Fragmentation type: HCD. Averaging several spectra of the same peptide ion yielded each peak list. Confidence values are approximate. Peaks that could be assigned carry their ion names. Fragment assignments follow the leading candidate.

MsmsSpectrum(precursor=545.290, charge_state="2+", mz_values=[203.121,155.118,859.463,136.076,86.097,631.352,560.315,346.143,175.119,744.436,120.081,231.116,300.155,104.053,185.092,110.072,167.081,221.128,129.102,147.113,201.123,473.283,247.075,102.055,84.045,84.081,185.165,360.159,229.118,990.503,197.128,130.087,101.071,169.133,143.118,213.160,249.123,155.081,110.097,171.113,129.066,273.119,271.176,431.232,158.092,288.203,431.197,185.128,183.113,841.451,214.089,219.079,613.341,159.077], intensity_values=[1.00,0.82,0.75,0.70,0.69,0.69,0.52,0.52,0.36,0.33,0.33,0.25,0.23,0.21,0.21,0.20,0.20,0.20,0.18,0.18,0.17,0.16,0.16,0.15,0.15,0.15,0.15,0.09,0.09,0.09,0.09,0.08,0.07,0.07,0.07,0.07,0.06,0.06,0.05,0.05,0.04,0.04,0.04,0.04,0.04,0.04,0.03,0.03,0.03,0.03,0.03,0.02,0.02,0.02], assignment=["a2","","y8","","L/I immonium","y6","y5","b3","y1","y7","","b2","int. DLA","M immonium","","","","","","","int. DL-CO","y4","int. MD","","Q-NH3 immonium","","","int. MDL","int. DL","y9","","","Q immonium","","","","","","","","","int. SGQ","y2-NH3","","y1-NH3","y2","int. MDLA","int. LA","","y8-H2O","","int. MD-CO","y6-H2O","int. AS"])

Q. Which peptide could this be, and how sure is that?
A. VMDLASGQIR, probability 0.99

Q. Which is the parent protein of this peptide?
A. Tol-Pal system protein TolB (tolB, P0A855), residues 272 to 281.

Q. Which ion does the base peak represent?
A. m/z 203.121, ion a2, the first 2 residues (VM), charge 1+, minus CO.